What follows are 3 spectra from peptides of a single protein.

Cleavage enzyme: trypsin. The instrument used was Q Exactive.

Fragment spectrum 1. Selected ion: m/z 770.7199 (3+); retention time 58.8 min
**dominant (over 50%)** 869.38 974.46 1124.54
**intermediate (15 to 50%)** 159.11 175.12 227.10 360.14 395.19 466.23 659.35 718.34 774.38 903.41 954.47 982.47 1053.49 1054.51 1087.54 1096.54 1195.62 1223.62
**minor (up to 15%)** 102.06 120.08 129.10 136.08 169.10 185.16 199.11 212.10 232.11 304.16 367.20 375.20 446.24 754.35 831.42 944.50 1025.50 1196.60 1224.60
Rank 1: VRYYGDDIAAVIAEDNVAAER (99%)
Peak annotations:
- 869.38: b7+
- 974.46: y9+
- 1124.54: b10+
- 903.41: y8+
- 1087.54: y10+
- 659.35: y6+
- 982.47: b8+
- 1053.49: b9+
- 1096.54: a10+
- 175.12: y1+
- 774.38: y7+
- 1223.62: b11+
- 1195.62: a11+
- 954.47: a8+
- 136.08: immonium Y
- 446.24: y4+
- 375.20: y3+
- 754.35: b6+
- 304.16: y2+
- 120.08: b2-NH3++
- 1025.50: a9+
- 102.06: immonium E

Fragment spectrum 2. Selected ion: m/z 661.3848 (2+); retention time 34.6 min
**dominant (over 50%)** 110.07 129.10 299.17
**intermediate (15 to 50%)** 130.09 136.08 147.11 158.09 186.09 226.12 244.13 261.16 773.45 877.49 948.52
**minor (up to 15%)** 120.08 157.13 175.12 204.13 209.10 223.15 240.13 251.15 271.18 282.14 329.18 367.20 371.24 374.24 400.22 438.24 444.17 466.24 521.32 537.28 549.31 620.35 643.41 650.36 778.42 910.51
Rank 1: NALLHATGVAINK (99%)
Peak annotations:
- 129.10: y1-H2O+
- 299.17: b3+
- 110.07: immonium H
- 261.16: y2+
- 186.09: b2+
- 147.11: y1+
- 158.09: a2+
- 948.52: b10+
- 130.09: y1-NH3+
- 877.49: b9+
- 244.13: y2-NH3+
- 773.45: y8+
- 778.42: b8+
- 620.35: b6+
- 910.51: y9+
- 209.10: int(HA)
- 549.31: b5+
- 282.14: b3-NH3+
- 329.18: int(ATGV)
- 374.24: y3+
- 271.18: a3+
- 521.32: a5+
- 251.15: int(LH)
- 223.15: int(LH-CO)

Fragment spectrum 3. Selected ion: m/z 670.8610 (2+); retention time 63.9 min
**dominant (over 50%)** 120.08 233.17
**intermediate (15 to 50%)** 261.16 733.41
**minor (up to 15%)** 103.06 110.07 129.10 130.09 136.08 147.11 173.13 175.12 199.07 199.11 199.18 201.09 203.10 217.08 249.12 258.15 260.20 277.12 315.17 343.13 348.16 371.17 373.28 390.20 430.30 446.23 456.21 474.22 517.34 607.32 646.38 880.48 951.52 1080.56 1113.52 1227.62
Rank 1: LFEAFSESGLLK (99%)
Peak annotations:
- 120.08: immonium F
- 233.17: a2+
- 261.16: b2+
- 733.41: y7+
- 951.52: y9+
- 277.12: int(FE)
- 1080.56: y10+
- 517.34: y5+
- 880.48: y8+
- 260.20: y2+
- 129.10: y1-H2O+
- 249.12: int(FE-CO)
- 147.11: y1+
- 430.30: y4+
- 348.16: int(FEA)
- 646.38: y6+
- 258.15: int(SGL)
- 390.20: b3+
- 130.09: y1-NH3+
- 201.09: int(EA)
- 217.08: int(SE)
- 199.07: int(SE-H2O)
- 373.28: y3+
- 1227.62: y11+

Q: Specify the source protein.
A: Aldehyde oxidase/xanthine dehydrogenase a/b hammerhead domain-containing protein (HMPREF9195_01260, A0AA87TGM8, Treponema medium).

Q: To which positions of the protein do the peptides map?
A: VRYYGDDIAAVIAEDNVAAER (100-120), NALLHATGVAINK (731-743), LFEAFSESGLLK (751-762).

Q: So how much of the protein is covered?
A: The sequence coverage is 46 of 765 residues, equal to 6%.